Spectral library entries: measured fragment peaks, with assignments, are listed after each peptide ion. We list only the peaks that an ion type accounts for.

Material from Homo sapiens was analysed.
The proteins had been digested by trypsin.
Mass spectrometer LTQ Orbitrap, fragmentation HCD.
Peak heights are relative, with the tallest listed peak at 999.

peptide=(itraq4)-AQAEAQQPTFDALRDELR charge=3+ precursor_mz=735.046
- 288.202=999 "y2"
- 436.750=684 "y7^2"
- 544.285=568 "b4"
- 417.245=485 "y3"
- 175.119=480 "y1"
- 415.242=386 "b3"
- 344.206=347 "b2"
- 615.319=329 "b5"
- 729.705=258 "precursor-NH3^3 13C"
- 120.081=254 "F immonium"
- 271.175=229 "y2-NH3"
- 743.378=212 "b6"
- 667.346=207 "y11^2 13C"
- 145.108=181 "intact tag"
- 183.076=175 "AE-H2O internal"
- 158.092=168 "y1-NH3"
- 666.846=165 "y11^2"
- 729.376=153 "precursor-NH3^3"
- 516.289=124 "a4"
- 532.270=108 "y4"
- 456.255=107 "DALR internal"
- 216.147=106 "b1"
- 399.233=89 "y3-H2O"
- 871.438=86 "b7"
- 461.200=75 "PTFD internal"
- 387.248=69 "a3"
- 157.108=67 "y1-H2O"
- 200.102=62 "QA internal"
- 112.086=61 "R-NH3 immonium"
- 729.040=61 "precursor-H2O^3"
- 199.107=60 "PT internal"
- 427.748=59 "y7-H2O^2"
- 821.913=54 "y14-NH3^2"
- 783.447=51 "y6-H2O"
- 201.086=49 "AE internal"
- 855.463=46 "y7-NH3"
- 185.127=44 "AL internal"
How sure: 99%